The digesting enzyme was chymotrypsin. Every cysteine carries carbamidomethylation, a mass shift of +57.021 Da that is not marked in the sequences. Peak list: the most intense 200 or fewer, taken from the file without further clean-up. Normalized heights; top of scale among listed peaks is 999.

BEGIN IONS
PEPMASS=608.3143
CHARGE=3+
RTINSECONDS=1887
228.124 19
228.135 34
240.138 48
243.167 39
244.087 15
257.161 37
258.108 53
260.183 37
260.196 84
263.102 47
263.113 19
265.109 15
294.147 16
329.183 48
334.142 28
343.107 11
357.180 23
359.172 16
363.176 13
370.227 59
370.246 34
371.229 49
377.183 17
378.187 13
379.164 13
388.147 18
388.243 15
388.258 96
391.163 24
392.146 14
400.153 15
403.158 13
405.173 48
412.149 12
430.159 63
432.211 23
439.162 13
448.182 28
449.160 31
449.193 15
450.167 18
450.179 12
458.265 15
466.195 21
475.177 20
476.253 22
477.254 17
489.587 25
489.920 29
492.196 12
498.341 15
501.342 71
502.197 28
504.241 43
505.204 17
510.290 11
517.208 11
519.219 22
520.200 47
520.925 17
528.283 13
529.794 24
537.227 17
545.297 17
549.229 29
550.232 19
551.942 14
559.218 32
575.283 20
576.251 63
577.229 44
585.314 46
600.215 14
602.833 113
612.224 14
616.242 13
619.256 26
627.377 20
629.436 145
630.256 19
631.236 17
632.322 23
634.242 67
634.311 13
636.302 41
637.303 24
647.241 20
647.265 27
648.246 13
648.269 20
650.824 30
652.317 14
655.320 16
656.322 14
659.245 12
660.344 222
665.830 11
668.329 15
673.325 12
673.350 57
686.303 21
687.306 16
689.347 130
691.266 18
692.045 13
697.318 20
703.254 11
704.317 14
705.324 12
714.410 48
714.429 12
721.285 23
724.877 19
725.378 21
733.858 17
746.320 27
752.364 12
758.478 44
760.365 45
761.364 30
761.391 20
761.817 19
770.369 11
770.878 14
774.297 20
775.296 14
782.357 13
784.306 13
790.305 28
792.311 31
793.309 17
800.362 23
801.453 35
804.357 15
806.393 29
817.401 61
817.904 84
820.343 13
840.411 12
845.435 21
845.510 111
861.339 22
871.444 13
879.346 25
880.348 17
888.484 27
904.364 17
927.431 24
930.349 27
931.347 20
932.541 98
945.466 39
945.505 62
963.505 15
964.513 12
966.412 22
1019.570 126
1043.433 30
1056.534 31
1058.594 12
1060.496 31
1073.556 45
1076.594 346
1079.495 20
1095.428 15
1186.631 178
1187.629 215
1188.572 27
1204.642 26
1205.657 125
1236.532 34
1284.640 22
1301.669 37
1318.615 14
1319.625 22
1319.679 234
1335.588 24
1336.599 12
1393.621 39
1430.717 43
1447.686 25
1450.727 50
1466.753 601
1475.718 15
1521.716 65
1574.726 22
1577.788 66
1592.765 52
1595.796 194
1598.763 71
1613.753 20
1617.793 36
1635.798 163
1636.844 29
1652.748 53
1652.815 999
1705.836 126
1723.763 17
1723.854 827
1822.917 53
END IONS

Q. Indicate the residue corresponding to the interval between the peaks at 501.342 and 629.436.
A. Observed 128.094, residue mass 128.095, matched to lysine (K).

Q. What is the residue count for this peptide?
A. Length: 17 residues.

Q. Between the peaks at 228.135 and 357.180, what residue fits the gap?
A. Here the gap is 129.045, a match for glutamate (E) with its residue mass of 129.043.

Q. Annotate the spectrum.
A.
* 260.196 = y2
* 388.258 = y3
* 501.342 = y4
* 629.436 = y5
* 758.478 = y6
* 845.510 = y7
* 932.541 = y8
* 1019.570 = y9
* 510.290 = y9++
* 1076.594 = y10
* 1204.642 = y11
* 602.833 = y11++
* 1319.679 = y12
* 660.344 = y12++
* 1466.753 = y13
* 1595.796 = y14
* 1652.815 = y15
* 1723.854 = y16
* 228.135 = b3
* 357.180 = b4
* 504.241 = b5
* 804.357 = b8
* 243.167 = y2-NH3
* 370.246 = y3-H2O
* 458.265 = y8-NH3++
* 1058.594 = y10-H2O
* 529.794 = y10-H2O++
* 1186.631 = y11-H2O
* 1187.629 = y11-NH3
* 1301.669 = y12-H2O
* 724.877 = y13-H2O++
* 1577.788 = y14-H2O
* 1635.798 = y15-NH3
* 817.904 = y15-H2O++
* 1705.836 = y16-H2O
* 329.183 = a4
* 476.253 = a5
* 1822.917 = precursor
* 257.161 = QK internal
* 258.108 = AGE internal
* 263.102 = FD internal
* 334.142 = GEF internal
* 371.229 = EKI internal
* 388.147 = DQGS internal
* 391.163 = FDQ internal
* 392.146 = EFD internal
* 432.211 = SSEK internal
* 448.182 = FDQG internal
* 498.341 = KIQK internal
* 725.378 = y13-H2O++ isotope

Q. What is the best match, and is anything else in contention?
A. VAGEFDQGSSSEKIQKL (confidence 0.99)

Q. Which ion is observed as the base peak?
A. The signal at m/z 1652.815 is annotated y15: the last 15 residues (GEFDQGSSSEKIQKL), charge 1+.

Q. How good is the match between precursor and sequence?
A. By calculation the m/z is 608.3109, which means an error of +5.6 ppm.